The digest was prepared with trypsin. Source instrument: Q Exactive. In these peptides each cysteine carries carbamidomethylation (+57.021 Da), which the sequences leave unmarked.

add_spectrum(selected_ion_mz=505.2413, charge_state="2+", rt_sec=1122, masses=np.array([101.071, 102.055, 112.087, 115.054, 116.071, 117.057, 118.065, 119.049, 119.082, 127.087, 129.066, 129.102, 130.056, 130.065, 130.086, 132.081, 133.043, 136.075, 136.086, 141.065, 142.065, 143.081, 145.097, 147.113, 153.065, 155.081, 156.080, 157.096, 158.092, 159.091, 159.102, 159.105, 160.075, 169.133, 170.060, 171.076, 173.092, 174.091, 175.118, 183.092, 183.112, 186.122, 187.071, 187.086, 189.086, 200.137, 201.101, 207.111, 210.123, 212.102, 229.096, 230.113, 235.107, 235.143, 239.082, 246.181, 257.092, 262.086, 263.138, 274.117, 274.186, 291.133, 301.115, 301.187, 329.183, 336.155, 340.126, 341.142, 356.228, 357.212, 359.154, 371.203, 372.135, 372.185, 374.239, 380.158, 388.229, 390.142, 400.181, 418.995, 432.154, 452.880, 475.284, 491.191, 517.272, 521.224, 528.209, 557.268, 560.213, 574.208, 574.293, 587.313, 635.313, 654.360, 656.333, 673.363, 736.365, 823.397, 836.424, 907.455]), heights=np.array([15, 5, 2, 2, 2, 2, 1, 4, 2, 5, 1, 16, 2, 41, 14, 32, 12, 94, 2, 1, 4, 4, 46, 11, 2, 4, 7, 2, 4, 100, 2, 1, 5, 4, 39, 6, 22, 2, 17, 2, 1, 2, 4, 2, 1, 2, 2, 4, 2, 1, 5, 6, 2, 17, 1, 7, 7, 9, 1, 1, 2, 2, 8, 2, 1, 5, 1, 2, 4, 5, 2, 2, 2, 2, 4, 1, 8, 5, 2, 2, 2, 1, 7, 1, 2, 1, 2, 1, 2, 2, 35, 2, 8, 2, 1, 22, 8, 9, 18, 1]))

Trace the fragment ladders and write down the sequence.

The precursor appears at m/z 505.2413 with charge 2+; its neutral mass is 1008.468 Da.

y ions read from the C-terminal end; the starting point is water plus a proton (19.018):
y1 147.113: +128.095 = K
y2 246.181: +99.068 = V
y3 374.239: +128.058 = Q
y4 475.284: +101.045 = T
y5 635.313: +160.029 = C(+57.02)
y6 736.365: +101.052 = T
y7 823.397: +87.032 = S
From the last y ion to the whole peptide (MH+): 186.08 = W

Assigned peptide WSTCTQVK, theoretical mass 1008.470 Da.

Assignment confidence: 0.99
What each peak is: imm Q (101.07), y(1)-H2O+ (129.10), y(1)-NH3+ (130.09), imm C(cam) (133.04), y(1)+ (147.11), imm W (159.09), y(2)+ (246.18), b(2)+ (274.12), int TQV (329.18), y(3)-H2O+ (356.23), y(3)-NH3+ (357.21), int CTQ-H2O (372.14), y(3)+ (374.24), int CTQ (390.14), y(4)+ (475.28), int TCTQ (491.19), y(5)+ (635.31), y(6)+ (736.37), y(7)+ (823.40)